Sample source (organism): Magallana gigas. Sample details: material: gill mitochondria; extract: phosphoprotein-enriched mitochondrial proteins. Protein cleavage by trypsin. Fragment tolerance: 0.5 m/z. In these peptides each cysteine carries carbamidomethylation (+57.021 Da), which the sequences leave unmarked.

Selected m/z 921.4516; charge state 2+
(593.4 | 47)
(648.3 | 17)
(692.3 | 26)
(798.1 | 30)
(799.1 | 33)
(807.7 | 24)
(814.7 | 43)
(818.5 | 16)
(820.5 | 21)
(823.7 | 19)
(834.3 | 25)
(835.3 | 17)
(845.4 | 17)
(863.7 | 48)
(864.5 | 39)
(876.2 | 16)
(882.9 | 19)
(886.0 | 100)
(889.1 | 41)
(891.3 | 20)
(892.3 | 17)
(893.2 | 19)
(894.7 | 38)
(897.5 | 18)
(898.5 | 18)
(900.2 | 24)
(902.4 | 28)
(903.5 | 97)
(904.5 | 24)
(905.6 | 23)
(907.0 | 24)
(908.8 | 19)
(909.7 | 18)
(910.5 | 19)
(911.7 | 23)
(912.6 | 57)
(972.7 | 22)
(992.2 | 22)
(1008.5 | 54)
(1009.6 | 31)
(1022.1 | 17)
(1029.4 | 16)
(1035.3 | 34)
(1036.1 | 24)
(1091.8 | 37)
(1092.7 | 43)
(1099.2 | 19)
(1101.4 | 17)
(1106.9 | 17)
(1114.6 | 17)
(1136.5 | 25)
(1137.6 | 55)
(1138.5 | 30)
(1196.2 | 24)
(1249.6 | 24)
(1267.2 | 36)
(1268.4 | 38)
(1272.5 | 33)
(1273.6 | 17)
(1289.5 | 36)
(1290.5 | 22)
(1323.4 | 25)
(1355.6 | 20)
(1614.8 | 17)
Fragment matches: 593.4 -> y5 | 692.3 -> y6 | 820.5 -> y7 | 1008.5 -> y9 | 1137.6 -> y10 | 1268.4 -> y11 | 1355.6 -> y12 | 1614.8 -> y15 | 807.7 -> y15++ | 834.3 -> b8 | 1249.6 -> b12 | 912.6 -> prec-H2O++ | 835.3 -> b8 isotope | 1009.6 -> y9 isotope | 1138.5 -> y10 isotope
Sequences that fit:
  NIDSGSMESTQVSFVLK (confidence 99%)
Bond coverage: 8 of 16
Observed mass: 1840.889 Da